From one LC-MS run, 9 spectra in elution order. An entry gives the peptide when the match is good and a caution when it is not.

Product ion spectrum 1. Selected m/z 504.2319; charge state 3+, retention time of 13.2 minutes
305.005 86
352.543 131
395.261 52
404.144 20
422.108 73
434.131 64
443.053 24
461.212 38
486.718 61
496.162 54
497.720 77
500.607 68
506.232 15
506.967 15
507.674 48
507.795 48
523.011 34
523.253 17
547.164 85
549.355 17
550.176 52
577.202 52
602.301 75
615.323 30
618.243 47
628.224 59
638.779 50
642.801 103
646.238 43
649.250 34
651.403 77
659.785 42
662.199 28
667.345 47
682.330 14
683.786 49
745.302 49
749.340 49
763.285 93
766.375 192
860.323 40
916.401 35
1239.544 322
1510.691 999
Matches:
1. C(+39.99)KC(+57.02)DVVDKNFDK: 70%
Peak annotations: 523.25 y4; 766.38 y6; 547.16 b4; 646.24 b5; 745.30 b6; 860.32 b7; 506.23 y4-NH3; 749.34 y6-NH3; 628.22 b5-H2O; 404.14 a3; 618.24 a5

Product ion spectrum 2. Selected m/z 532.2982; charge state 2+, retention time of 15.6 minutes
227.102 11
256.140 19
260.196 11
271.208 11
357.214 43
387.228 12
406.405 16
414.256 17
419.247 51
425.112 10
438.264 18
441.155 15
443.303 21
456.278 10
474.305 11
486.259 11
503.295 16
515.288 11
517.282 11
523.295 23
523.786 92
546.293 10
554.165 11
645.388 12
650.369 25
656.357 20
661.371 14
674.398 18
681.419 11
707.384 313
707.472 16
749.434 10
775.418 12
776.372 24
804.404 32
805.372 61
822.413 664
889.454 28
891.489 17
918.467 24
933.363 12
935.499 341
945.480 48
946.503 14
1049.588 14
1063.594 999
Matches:
1. KLN(+0.98)GFLTNR: 99%
Mods: deamidation on N3 | Calculated mass: 1062.5822 Da | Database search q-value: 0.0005 | Stretches of unproven order: L6-R9
Peak annotations: 503.30 y4; 650.37 y5; 707.38 y6; 822.41 y7; 935.50 y8; 357.21 b3; 804.40 y7-H2O; 918.47 y8-NH3; 523.30 precursor-H2O^2; 523.79 precursor-NH3^2; 1063.59 precursor

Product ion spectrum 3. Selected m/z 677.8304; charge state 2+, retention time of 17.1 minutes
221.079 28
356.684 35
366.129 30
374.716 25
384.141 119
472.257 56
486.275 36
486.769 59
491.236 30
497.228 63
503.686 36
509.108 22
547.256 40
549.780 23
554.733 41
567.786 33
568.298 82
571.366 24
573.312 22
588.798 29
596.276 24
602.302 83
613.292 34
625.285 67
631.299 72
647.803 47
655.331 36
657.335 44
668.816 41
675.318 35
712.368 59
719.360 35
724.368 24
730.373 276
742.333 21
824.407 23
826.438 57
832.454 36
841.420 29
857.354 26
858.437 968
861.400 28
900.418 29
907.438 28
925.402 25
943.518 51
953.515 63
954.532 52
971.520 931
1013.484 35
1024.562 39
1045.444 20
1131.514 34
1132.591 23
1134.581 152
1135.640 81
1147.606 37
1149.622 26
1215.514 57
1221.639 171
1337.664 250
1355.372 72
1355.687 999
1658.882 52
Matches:
1. KADGSATVQLYSD: 90%
Mods: none | Calculated mass: 1353.6412 Da | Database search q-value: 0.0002 | Stretches of unproven order: K1-T7, S12-D13
Peak annotations: 221.08 y2; 384.14 y3; 497.23 y4; 625.29 y5; 631.30 b7; 730.37 b8; 858.44 b9; 971.52 b10; 1134.58 b11; 567.79 b11^2; 366.13 y3-H2O; 613.29 b7-H2O; 712.37 b8-H2O; 356.68 b8-H2O^2; 841.42 b9-NH3; 953.52 b10-H2O; 602.30 b12-H2O^2; 943.52 a10; 668.82 precursor-H2O^2

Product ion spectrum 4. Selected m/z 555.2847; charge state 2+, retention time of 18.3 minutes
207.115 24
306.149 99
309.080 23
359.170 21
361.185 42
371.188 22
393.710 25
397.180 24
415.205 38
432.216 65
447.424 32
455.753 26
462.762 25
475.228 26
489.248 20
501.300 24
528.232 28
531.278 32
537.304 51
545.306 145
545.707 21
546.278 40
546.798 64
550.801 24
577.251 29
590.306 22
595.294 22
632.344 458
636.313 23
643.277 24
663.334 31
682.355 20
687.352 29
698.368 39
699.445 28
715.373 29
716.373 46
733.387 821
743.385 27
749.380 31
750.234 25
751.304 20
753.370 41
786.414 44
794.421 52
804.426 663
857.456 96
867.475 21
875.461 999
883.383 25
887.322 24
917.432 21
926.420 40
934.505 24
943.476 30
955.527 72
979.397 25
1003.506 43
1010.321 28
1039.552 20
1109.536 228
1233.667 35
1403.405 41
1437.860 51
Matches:
1. SFAATSALADR: 99%
Mods: none | Calculated mass: 1108.5513 Da | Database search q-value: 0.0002 | Stretches of unproven order: S1-F2, A7-L8, A9-R11
Peak annotations: 361.19 y3; 545.31 y5; 632.34 y6; 733.39 y7; 804.43 y8; 875.46 y9; 306.15 b3; 749.38 b8; 715.37 y7-H2O; 786.41 y8-H2O; 393.71 y8-H2O^2; 857.46 y9-H2O; 359.17 b4-H2O; 917.43 b10-H2O; 207.12 a2; 546.28 precursor-H2O^2

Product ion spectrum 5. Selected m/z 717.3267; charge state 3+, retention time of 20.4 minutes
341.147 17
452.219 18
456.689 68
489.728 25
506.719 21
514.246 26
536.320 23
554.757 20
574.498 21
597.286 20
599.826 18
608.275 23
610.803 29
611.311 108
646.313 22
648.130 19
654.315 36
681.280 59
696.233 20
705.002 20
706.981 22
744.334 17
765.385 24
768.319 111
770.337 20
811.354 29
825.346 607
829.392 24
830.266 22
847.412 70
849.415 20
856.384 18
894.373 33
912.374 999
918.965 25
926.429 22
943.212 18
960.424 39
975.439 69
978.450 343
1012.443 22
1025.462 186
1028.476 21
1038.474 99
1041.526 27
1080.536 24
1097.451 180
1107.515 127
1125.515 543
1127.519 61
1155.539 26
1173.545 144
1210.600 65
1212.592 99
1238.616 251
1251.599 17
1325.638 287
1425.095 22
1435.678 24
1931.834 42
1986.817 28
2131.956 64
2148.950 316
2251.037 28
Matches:
1. SINPHNPSMFISGSC(+57.02)DSTAK: 90%
Mods: carbamidomethylation on C15 | Calculated mass: 2148.9568 Da | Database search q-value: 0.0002 | Stretches of unproven order: S1-I2, N3-N6, P7-S8, C15-K20
Peak annotations: 681.28 y6; 341.15 y6^2; 768.32 y7; 825.35 y8; 912.37 y9; 456.69 y9^2; 1025.46 y10; 744.33 y14^2; 975.44 y18^2; 847.41 b8; 978.45 b9; 489.73 b9^2; 1125.52 b10; 1238.62 b11; 1325.64 b12; 894.37 y9-H2O; 1931.83 y18-H2O; 829.39 b8-H2O; 960.42 b9-H2O; 1107.52 b10-H2O; 554.76 b10-NH3^2; 610.80 b11-H2O^2; 654.32 b12-H2O^2; 1986.82 b19-NH3

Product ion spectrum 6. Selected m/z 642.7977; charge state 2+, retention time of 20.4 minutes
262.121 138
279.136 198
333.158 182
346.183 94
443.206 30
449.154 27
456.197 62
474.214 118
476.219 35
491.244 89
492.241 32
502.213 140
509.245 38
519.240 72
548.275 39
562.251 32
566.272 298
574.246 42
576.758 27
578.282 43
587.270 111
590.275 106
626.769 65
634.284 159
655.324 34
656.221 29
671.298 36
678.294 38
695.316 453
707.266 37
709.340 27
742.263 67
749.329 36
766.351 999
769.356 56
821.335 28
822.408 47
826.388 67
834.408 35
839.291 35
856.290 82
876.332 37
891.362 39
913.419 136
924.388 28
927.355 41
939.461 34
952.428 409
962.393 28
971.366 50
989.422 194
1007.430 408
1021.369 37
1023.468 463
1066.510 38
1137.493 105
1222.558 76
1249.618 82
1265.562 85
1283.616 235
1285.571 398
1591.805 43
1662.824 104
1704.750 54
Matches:
1. FNAWAQ(+0.98)GYGNR: 99%
Mods: deamidation on Q6 | Calculated mass: 1283.5683 Da | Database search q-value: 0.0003 | Stretches of unproven order: G9-R11
Peak annotations: 346.18 y3; 509.25 y4; 566.27 y5; 695.32 y6; 766.35 y7; 952.43 y8; 1023.47 y9; 1137.49 y10; 262.12 b2; 333.16 b3; 519.24 b4; 590.28 b5; 678.29 y6-NH3; 749.33 y7-NH3; 502.21 b4-NH3; 491.24 a4; 634.28 precursor-NH3^2; 443.21 int NAWA

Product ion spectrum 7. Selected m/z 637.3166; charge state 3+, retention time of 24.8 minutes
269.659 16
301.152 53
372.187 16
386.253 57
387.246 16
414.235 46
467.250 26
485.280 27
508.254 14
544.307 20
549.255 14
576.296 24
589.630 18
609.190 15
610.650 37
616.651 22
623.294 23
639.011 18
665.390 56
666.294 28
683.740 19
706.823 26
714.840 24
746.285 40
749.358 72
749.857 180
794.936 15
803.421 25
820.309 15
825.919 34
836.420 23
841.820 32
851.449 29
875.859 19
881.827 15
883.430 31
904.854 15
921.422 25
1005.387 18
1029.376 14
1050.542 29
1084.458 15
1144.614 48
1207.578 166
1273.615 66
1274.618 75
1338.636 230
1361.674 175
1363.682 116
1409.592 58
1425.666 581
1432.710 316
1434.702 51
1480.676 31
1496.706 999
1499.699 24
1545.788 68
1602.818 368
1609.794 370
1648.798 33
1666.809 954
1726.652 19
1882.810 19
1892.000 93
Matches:
1. SGVGIASMGVM(+15.99)RPELAM(+31.99)R: 30%
Peak annotations: 1338.64 y11; 1425.67 y12; 1496.71 y13; 1609.79 y14; 1666.81 y15; 301.15 b4; 414.24 b5; 1361.67 y12-CH4SO; 1432.71 y13-CH4SO; 1545.79 y14-CH4SO; 1602.82 y15-CH4SO; 1648.80 y15-H2O

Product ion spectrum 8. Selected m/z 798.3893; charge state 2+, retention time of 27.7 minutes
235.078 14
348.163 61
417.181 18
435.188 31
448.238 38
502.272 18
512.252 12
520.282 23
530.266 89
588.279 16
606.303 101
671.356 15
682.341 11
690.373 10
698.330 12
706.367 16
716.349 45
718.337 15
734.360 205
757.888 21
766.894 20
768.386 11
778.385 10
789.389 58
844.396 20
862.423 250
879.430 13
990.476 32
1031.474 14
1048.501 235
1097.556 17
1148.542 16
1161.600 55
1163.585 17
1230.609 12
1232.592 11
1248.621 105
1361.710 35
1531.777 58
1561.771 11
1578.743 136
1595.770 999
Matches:
1. M(+15.99)SLSLWQQGTC(+57.02)VR(+14.02): 90%
Mods: oxidation on M1, carbamidomethylation on C11 and methylation on R13 | Calculated mass: 1594.7596 Da | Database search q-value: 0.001 | Stretches of unproven order: M1-S2, G9-T10, C11-R13
Peak annotations: 448.24 y3; 606.30 y5; 1048.50 y8; 1161.60 y9; 1248.62 y10; 1361.71 y11; 235.08 b2; 348.16 b3; 435.19 b4; 734.36 b6; 862.42 b7; 990.48 b8; 1148.54 b10; 1031.47 y8-NH3; 1230.61 y10-H2O; 417.18 b4-H2O; 530.27 b5-H2O; 716.35 b6-H2O; 844.40 b7-H2O; 706.37 a6; 789.39 precursor-H2O^2; 1595.77 precursor

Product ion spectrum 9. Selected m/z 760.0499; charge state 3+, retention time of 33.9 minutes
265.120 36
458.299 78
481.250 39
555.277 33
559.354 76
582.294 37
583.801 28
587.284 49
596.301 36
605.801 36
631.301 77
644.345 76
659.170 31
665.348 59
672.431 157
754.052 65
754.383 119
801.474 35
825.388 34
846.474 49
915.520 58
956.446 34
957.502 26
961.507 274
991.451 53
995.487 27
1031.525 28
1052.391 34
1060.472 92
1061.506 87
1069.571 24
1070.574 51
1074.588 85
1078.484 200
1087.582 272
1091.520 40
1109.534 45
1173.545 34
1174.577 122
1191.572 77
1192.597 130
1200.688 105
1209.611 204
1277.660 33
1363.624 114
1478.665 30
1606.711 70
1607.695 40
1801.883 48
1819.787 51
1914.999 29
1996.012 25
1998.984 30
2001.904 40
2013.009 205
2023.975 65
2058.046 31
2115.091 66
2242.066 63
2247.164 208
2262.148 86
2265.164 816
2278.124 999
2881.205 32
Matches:
1. YTVLDHDFSIN(+0.98)GNELTPTLK: 98%
Mods: deamidation on N11 | Calculated mass: 2277.1165 Da | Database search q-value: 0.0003 | Stretches of unproven order: V3-L4, D5-F8, N11-G12, P17-K20
Peak annotations: 458.30 y4; 559.35 y5; 672.43 y6; 801.47 y7; 915.52 y8; 1087.58 y10; 644.35 y12^2; 1801.88 y16; 2115.09 y19; 265.12 b2; 991.45 b8; 1078.48 b9; 1191.57 b10; 596.30 b10^2; 1363.62 b12; 1606.71 b14; 1069.57 y10-H2O; 1996.01 y18-H2O; 1060.47 b9-H2O; 1173.55 b10-H2O; 587.28 b10-H2O^2; 2001.90 b18-NH3; 754.05 precursor-H2O^3; 754.38 precursor-NH3^3; 2278.12 precursor

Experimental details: Biological source: Phytophthora nicotianae. Recorded for this sample: material: zoospore flagella membrane fraction; time: zoospore stage; medium: V8 liquid medium, then 2% water agar for 7 days, zoospores released in water; extract: membrane-enriched (Mem-PER), SDS-PAGE gel band in-gel tryptic digest. Enzyme: trypsin. Which instrument? timsTOF Pro.